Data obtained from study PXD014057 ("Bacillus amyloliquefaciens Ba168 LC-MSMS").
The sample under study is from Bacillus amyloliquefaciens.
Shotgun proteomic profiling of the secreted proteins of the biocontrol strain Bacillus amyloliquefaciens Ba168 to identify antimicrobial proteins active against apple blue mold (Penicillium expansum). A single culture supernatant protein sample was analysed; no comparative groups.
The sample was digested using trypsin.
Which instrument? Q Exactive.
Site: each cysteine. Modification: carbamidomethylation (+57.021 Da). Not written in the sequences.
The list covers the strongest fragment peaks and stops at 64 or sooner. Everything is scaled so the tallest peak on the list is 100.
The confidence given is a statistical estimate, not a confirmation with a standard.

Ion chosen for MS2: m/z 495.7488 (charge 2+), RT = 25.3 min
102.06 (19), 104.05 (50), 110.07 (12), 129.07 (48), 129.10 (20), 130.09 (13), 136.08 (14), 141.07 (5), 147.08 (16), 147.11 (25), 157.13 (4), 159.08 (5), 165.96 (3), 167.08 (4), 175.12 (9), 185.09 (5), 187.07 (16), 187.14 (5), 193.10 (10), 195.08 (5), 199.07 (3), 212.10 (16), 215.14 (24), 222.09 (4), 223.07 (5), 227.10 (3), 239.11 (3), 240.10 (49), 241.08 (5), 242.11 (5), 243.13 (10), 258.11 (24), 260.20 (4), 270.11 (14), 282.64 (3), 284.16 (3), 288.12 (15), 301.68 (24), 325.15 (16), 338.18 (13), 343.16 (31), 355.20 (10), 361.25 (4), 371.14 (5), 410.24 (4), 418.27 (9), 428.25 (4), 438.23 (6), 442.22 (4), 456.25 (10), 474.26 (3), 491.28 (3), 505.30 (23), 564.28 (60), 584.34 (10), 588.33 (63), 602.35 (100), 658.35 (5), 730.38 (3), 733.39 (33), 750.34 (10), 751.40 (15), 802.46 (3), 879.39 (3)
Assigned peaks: y1 +K = 147.11, y2 +L = 260.20, y3 +T = 361.25, y4 +G = 418.27, y5 +S = 505.30, y6 +P = 602.35, y6++ = 301.68, y7 +M = 733.39, b2 +EQ = 258.11, y1-H2O = 129.10, y1-NH3 = 130.09, y6-H2O = 584.34, b2-H2O = 240.10, b2-NH3 = 241.08, b3-H2O = 371.14, a1 = 102.06, int(GT-H2O) = 141.07, int(GT) = 159.08, int(PS-H2O) = 167.08, int(PS) = 185.09, int(TL-CO) = 187.14, int(TL) = 215.14, int(PSG) = 242.11, int(PSGT) = 343.16, int(PSGTL) = 456.25, immonium M = 104.05
Candidate: EQMPSGTLK
Probability: 99%
Other contenders: none found
Calculated mass: 989.4852 Da; Error: -2.2 ppm; Bond coverage: 7 of 8; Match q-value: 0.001; Neutral mass: 989.483 Da; Order not shown by the fragments: E1-Q2